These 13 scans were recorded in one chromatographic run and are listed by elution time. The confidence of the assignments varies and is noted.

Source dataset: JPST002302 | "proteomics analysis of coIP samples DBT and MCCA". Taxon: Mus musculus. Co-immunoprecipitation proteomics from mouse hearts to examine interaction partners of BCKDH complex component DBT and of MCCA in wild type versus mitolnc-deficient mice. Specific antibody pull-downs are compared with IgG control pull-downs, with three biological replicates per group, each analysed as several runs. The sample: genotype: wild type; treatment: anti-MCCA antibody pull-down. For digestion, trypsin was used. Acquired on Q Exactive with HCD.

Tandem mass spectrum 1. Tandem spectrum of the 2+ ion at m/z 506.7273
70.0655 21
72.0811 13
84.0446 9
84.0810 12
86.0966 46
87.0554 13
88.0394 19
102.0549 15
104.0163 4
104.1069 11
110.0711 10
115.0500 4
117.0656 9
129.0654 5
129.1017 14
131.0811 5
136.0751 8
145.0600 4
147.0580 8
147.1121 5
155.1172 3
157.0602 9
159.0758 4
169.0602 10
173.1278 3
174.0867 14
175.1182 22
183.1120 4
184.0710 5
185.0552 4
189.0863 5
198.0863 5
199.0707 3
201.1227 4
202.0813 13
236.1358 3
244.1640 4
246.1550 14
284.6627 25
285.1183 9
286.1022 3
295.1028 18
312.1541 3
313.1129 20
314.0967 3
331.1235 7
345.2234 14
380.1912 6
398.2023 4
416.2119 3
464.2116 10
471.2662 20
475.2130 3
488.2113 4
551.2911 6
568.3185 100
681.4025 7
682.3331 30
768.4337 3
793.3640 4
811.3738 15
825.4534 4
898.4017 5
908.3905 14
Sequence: NSEC[Propionamide]YVAR - 75%
Peaks accounted for:
ion	m/z
Imm-V	72.0811
Imm-E-H2O	84.0446
a1	87.0554
Imm-E	102.0549
Imm-Y	136.0751
a2	174.0867
y1	175.1182
b2-H2O	184.0710
b2-NH3	185.0552
b2	202.0813
y2	246.1550
b3-H2O	313.1129
b3-NH3	314.0967
b3	331.1235
y3	345.2234
y5	682.3331
y6-H2O	793.3640
y6	811.3738
y7	898.4017

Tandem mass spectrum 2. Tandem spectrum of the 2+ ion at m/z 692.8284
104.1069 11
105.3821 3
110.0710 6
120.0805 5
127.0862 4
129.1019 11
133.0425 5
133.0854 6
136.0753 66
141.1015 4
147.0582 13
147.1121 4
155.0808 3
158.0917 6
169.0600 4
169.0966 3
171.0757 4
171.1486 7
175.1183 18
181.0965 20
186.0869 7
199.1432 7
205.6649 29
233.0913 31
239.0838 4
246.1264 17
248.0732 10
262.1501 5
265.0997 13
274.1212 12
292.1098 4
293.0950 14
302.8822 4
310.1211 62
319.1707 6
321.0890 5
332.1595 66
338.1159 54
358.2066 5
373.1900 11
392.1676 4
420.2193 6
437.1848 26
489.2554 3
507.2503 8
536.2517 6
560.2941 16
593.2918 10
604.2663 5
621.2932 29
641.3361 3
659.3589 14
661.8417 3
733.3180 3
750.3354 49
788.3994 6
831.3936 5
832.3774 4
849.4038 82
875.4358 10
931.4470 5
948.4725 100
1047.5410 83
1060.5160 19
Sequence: YC[Propionamide]VVVENSTGSR - 75%
Peaks accounted for:
ion	m/z
Imm-Y	136.0753
y1-NH3	158.0917
VV-CO internal	171.1486
y1	175.1183
VV internal	199.1432
C[Propionamide]V-CO internal	246.1264
y2	262.1501
C[Propionamide]V internal	274.1212
a2	310.1211
y3	319.1707
b2	338.1159
C[Propionamide]VV internal	373.1900
y4	420.2193
b3	437.1848
y5	507.2503
b4	536.2517
y6-NH3	604.2663
y6	621.2932
y7	750.3354
y8-H2O	831.3936
y8-NH3	832.3774
y8	849.4038
y9-NH3	931.4470
y9	948.4725
y10	1047.5410

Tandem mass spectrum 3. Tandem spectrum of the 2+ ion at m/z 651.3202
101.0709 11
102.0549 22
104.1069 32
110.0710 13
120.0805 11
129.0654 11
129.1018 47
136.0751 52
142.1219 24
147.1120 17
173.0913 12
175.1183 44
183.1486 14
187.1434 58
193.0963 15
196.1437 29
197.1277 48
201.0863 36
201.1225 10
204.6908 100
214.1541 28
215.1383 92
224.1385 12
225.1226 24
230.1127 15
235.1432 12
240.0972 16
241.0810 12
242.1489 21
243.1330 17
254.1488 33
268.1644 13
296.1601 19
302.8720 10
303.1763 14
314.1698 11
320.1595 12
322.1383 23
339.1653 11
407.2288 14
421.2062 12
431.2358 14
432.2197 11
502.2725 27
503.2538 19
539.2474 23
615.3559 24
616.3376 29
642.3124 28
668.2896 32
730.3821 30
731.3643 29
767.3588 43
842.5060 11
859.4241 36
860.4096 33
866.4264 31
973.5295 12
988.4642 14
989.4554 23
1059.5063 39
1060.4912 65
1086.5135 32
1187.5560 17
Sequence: Q[Deamidated]LAEEDLAQQR - 45% or QLAEEDLAQ[Deamidated]QR - 20% or QLAEEDLAQQR selected as M+1 - 10%
Peaks accounted for, assuming the first:
ion	m/z
Imm-Q	101.0709
a1	102.0549
y1	175.1183
a2	215.1383
b2-H2O	225.1226
b2	243.1330
b3-H2O	296.1601
y2	303.1763
b3	314.1698
y7-H2O++	421.2062
y3	431.2358
y4	502.2725
y5	615.3559
precursor-H2O++	642.3124
y6	730.3821
y7	859.4241
y8	988.4642
y9	1059.5063

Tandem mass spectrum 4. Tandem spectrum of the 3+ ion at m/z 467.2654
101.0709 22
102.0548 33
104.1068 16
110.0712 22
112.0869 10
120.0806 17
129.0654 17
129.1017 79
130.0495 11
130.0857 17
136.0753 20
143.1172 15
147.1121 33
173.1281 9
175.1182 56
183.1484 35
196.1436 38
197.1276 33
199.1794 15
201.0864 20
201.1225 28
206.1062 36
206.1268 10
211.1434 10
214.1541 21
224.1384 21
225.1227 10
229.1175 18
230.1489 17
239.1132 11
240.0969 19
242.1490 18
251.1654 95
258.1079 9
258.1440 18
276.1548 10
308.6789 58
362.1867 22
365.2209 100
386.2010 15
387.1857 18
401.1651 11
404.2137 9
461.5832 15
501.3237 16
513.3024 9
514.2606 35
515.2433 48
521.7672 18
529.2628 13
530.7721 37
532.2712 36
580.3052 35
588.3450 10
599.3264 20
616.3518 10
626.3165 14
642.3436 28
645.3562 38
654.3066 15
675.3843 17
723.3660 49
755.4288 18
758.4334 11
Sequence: LKAEAELLQQQ[Deamidated]K - 98%
Peaks accounted for:
ion	m/z
Imm-Q	101.0709
Imm-E	102.0548
y1-H2O	129.1017
y1-NH3	130.0857
y1	147.1121
y2-H2O	258.1440
y2	276.1548
y3-H2O	386.2010
y3-NH3	387.1857
y3	404.2137
precursor-NH3+++	461.5832
b5	513.3024
y4-H2O	514.2606
y4-NH3	515.2433
y4	532.2712
b6	642.3436
y5	645.3562
b7	755.4288
y6	758.4334

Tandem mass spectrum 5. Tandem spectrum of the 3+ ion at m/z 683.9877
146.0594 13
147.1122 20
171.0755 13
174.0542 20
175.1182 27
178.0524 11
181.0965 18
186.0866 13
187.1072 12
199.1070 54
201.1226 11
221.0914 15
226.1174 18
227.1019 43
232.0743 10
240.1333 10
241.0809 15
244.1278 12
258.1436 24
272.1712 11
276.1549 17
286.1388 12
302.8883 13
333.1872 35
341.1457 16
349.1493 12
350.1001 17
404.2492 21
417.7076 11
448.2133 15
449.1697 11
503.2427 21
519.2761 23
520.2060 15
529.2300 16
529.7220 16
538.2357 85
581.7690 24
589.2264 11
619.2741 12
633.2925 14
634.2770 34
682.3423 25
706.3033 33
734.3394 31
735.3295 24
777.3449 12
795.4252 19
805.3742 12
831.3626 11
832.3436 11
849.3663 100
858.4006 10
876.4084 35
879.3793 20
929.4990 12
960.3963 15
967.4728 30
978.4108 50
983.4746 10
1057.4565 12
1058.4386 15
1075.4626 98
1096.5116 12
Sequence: VSGISM[Oxidation]DVAVPEN[Deamidated]TGQDSAR - 55% or VSGISM[Oxidation]DVAVPENTGQ[Deamidated]DSAR - 30%
Positional isomers that this scan does not fully resolve.
Peaks accounted for, assuming the first:
ion	m/z
y1	175.1182
GQ internal	186.0866
b2	187.1072
PE-CO internal	199.1070
IS internal	201.1226
b3-H2O	226.1174
PE internal	227.1019
SGI-H2O internal	240.1333
b3	244.1278
SGI internal	258.1436
DVA internal	286.1388
y3	333.1872
SM[Oxidation]D internal	350.1001
y4	448.2133
SM[Oxidation]DV internal	449.1697
y10-H2O++	529.2300
y10-NH3++	529.7220
y10++	538.2357
y6	633.2925
b7	706.3033
y7	734.3394
b8	805.3742
y8-H2O	831.3626
y8-NH3	832.3436
y8	849.3663
b9-H2O	858.4006
b9	876.4084
y9-H2O	960.3963
y9	978.4108
y10-H2O	1057.4565
y10-NH3	1058.4386
y10	1075.4626

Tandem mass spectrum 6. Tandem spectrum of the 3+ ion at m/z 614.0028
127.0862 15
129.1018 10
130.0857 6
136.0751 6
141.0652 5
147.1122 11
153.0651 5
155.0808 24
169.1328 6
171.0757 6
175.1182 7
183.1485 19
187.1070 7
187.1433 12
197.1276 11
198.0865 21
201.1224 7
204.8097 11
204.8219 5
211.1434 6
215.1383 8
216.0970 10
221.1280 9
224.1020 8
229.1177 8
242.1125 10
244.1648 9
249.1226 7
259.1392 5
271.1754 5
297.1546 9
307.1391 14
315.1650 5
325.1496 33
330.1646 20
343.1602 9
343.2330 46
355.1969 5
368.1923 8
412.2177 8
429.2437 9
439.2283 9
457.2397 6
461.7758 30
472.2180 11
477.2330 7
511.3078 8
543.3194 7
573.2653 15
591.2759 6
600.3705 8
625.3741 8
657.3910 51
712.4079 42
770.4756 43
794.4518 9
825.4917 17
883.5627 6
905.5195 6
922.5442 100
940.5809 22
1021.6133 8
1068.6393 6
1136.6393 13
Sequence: [Delta:H(2)C(2)]-AGSTFTIDVPISGRPAPK - 85%
Peaks accounted for:
ion	m/z
a2	127.0862
y1-H2O	129.1018
y1-NH3	130.0857
y1	147.1122
b2	155.0808
VP-CO internal	169.1328
PI-CO internal	183.1485
TI-CO internal	187.1433
VP internal	197.1276
IS internal	201.1224
PI internal	211.1434
TI internal	215.1383
TF-CO internal	221.1280
b3-H2O	224.1020
ID internal	229.1177
b3	242.1125
y2	244.1648
TF internal	249.1226
a4	315.1650
b4-H2O	325.1496
TID internal	330.1646
b4	343.1602
PISG internal	355.1969
y9++	461.7758
b5-H2O	472.2180
FTID internal	477.2330
y10++	511.3078
b6-H2O	573.2653
b6	591.2759
y6	625.3741
y7	712.4079
y8	825.4917
y9-NH3	905.5195
y9	922.5442
y10	1021.6133
y11	1136.6393

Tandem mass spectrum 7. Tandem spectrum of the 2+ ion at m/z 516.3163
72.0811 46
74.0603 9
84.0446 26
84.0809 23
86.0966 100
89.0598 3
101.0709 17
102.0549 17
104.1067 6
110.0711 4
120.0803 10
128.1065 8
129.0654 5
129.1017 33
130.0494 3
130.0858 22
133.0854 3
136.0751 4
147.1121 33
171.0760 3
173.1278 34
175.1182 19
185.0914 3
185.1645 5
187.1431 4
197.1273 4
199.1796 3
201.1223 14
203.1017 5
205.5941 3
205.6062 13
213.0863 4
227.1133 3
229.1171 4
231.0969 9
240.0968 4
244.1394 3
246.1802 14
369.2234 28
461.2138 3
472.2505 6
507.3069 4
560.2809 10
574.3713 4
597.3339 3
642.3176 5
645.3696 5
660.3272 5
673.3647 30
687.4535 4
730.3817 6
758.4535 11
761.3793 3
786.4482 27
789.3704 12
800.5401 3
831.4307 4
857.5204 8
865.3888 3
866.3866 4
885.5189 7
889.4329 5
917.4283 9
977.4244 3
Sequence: [Acetyl]-FRDVIIVK - 65%
Peaks accounted for:
ion	m/z
Imm-V	72.0811
Imm-K-NH3	84.0809
Imm-L/I	86.0966
Imm-F	120.0803
y1-H2O	129.1017
y1-NH3	130.0858
y1	147.1121
y2	246.1802
b3	461.2138
precursor-H2O++	507.3069
b4	560.2809
a5	645.3696
b5	673.3647
a6	758.4535
b6	786.4482
a7	857.5204
b7	885.5189

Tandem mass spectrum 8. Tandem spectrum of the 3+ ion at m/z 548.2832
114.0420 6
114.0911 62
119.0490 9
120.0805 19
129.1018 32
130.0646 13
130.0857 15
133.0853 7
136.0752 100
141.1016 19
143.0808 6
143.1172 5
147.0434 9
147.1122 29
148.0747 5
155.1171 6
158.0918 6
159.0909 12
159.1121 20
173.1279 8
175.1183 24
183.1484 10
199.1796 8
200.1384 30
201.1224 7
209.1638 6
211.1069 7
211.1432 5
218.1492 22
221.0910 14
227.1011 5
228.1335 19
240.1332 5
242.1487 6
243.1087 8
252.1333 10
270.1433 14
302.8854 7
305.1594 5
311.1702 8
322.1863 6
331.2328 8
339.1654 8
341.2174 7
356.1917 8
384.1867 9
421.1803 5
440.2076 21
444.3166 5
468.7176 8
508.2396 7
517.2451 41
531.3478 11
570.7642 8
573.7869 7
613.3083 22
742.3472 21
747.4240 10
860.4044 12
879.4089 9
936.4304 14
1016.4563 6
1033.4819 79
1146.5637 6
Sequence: [Acetyl]-VQNLLPGHEYQFR - 70%
Peaks accounted for:
ion	m/z
a1	114.0911
Imm-F	120.0805
Imm-Y	136.0752
y1-NH3	158.0918
y1	175.1183
LP-CO internal	183.1484
NL-CO internal	200.1384
LP internal	211.1432
NL internal	228.1335
a2	242.1487
QN internal	243.1087
b2-H2O	252.1333
b2	270.1433
y2-NH3	305.1594
y2	322.1863
NLL internal	341.2174
a3	356.1917
b3	384.1867
PGHE internal	421.1803
y6++	440.2076
y7++	468.7176
y8-H2O++	508.2396
y8++	517.2451
y9++	573.7869
y4	613.3083
y5	742.3472
y6	879.4089
y7	936.4304
y8-NH3	1016.4563
y8	1033.4819
y9	1146.5637

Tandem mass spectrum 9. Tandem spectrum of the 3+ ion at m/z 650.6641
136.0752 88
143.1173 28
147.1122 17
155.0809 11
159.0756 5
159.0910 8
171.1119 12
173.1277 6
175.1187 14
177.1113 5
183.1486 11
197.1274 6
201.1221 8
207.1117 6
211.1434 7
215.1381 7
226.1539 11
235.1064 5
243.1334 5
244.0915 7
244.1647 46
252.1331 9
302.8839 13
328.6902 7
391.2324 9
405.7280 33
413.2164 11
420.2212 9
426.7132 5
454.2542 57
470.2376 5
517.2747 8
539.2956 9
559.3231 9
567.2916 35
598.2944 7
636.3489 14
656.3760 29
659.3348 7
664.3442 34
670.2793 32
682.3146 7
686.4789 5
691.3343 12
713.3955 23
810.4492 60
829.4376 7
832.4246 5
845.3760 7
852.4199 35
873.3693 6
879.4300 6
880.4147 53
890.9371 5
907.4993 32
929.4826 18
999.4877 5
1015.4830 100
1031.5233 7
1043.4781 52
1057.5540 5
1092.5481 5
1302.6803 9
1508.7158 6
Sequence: AVYAQDPLYPPGPPAFPK, carrying a sodium ion in place of a proton (+21.982 Da) at an undetermined site - 90%
Peaks accounted for:
ion	m/z
Imm-Y	136.0752
a2	143.1173
y1	147.1122
PG internal	155.0809
b2	171.1119
PL-CO internal	183.1486
YA-CO internal	207.1117
PL internal	211.1434
y2-H2O	226.1539
YA internal	235.1064
y2	244.1647
PPG internal	252.1331
y6++	328.6902
y3	391.2324
y8++	405.7280
PPAF internal	413.2164
PGPPA internal	420.2212
y9++	454.2542
PPGPPA internal	517.2747
y5	559.3231
PGPPAF internal	567.2916
y6	656.3760
b6	670.2793
y7	713.3955
y8	810.4492
a8	852.4199
b8	880.4147
y9	907.4993
a9	1015.4830
b9	1043.4781

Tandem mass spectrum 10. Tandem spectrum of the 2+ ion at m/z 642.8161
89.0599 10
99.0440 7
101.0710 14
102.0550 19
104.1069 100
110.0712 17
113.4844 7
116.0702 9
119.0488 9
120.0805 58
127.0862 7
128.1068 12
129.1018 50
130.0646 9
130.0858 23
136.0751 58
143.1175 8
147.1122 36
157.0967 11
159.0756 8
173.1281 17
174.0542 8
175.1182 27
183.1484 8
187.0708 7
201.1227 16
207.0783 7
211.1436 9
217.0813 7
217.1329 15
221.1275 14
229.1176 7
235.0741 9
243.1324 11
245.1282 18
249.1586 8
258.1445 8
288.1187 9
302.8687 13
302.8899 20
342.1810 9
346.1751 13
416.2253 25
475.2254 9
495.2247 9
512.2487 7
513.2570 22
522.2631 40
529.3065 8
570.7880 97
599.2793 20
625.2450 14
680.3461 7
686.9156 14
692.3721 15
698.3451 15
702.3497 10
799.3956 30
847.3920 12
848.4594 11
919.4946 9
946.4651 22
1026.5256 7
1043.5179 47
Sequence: GSPPFTVSW[Dioxidation]FK - 90%
Peaks accounted for:
ion	m/z
Imm-F	120.0805
y1-H2O	129.1018
y1-NH3	130.0858
y1	147.1122
PPF internal	342.1810
PFT internal	346.1751
y3-NH3	495.2247
y3	512.2487
y8-H2O++	513.2570
y8++	522.2631
y9++	570.7880
y4	599.2793
y5	698.3451
y6	799.3956
y7	946.4651
y8	1043.5179

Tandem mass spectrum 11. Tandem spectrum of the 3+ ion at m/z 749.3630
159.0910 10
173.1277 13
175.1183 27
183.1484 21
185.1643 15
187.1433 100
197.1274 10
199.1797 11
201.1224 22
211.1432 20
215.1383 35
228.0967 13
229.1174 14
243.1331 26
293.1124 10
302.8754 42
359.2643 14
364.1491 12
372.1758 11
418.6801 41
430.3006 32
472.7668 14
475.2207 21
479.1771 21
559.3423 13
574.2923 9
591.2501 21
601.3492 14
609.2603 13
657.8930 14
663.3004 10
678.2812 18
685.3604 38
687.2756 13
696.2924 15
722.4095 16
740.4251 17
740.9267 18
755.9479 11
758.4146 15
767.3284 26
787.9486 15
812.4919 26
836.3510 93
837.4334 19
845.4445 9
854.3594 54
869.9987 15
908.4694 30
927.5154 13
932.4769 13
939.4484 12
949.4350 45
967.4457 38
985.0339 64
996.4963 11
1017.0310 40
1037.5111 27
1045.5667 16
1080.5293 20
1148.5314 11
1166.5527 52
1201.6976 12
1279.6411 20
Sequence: [Delta:H(2)C(2)]-HGETSASASLLEEADYEALVK - 50%
Peaks accounted for:
ion	m/z
SL-CO internal	173.1277
SL internal	201.1224
LE-CO internal	215.1383
LE internal	243.1331
YE internal	293.1124
y3	359.2643
YEA internal	364.1491
LEE internal	372.1758
b9-H2O++	418.6801
y4	430.3006
b10-H2O++	475.2207
EADY internal	479.1771
y5	559.3423
b6-H2O	591.2501
b6	609.2603
b7-H2O	678.2812
b7	696.2924
y6	722.4095
b8	767.3284
b9-H2O	836.3510
y7	837.4334
b9	854.3594
y8	908.4694
a10	939.4484
b10-H2O	949.4350
b10	967.4457
y9	1037.5111
b11	1080.5293
y10	1166.5527
y11	1279.6411

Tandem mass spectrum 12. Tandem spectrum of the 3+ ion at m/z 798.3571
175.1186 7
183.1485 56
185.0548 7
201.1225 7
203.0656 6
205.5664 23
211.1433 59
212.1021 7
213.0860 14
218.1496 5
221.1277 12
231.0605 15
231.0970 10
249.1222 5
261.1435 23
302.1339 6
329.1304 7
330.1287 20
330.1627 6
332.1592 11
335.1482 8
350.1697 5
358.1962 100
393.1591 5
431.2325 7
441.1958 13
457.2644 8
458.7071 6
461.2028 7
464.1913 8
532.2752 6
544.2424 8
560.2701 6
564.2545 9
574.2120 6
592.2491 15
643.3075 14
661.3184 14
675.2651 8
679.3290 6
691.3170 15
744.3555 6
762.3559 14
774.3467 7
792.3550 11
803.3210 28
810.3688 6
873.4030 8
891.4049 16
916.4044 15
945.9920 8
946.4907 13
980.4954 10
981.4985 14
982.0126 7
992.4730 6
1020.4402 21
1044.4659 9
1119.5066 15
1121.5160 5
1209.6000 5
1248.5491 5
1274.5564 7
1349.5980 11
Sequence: M[Oxidation]ESD[Dehydrated]LTQLQTEVEEAVQEC[Carbamidomethyl]R - 30% or M[Oxidation]ES[Dehydrated]DLTQLQTEVEEAVQEC[Carbamidomethyl]R - 20% or M[Oxidation]E[Dehydrated]SDLTQLQTEVEEAVQEC[Carbamidomethyl]R - 20% or M[Oxidation]ESDLT[Dehydrated]QLQTEVEEAVQEC[Carbamidomethyl]R - 15%
Positional isomers that this scan does not fully resolve.
Peaks accounted for, assuming the first:
ion	m/z
y1	175.1186
b2-CH4SO	213.0860
EEA internal	330.1287
TEV internal	330.1627
y2	335.1482
y3	464.1913
b5	574.2120
y4	592.2491
b6	675.2651
y5	691.3170
y6	762.3559
precursor-H2O+++	792.3550
b7	803.3210
y7	891.4049
b8	916.4044
y8	1020.4402
b9	1044.4659
y9	1119.5066
y10	1248.5491
b11	1274.5564
y11	1349.5980

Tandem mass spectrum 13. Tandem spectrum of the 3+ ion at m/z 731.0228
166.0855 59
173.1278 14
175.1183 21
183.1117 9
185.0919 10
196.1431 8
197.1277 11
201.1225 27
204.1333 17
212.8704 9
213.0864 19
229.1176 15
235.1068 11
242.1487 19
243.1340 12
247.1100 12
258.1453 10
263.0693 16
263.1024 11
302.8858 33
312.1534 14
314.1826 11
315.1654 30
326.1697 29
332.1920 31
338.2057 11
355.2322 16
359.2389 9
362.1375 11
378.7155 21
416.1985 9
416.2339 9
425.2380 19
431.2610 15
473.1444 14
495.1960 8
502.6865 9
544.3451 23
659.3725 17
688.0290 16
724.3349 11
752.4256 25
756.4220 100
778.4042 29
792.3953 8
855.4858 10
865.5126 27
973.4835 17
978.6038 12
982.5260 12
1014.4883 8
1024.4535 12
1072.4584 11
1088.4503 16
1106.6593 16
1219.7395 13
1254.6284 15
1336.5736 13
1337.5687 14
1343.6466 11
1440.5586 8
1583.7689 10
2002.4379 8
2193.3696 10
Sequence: VM[Oxidation]DFVTDLEFTVPDLVQGK plus a sodium ion in place of a proton (+21.982 Da), site not determined - 90%
Peaks accounted for:
ion	m/z
b2-CH4SO	183.1117
y2	204.1333
b2	247.1100
VPD internal	312.1534
y3-H2O	314.1826
y3-NH3	315.1654
PDL internal	326.1697
y3	332.1920
b3	362.1375
y7++	378.7155
VPDL internal	425.2380
y4	431.2610
y5	544.3451
y6	659.3725
y7	756.4220
y14++	792.3953
y8	855.4858
b9-CH4SO	1024.4535
b9	1088.4503
y11	1254.6284
b11	1336.5736
b11 isotope	1337.5687
y14	1583.7689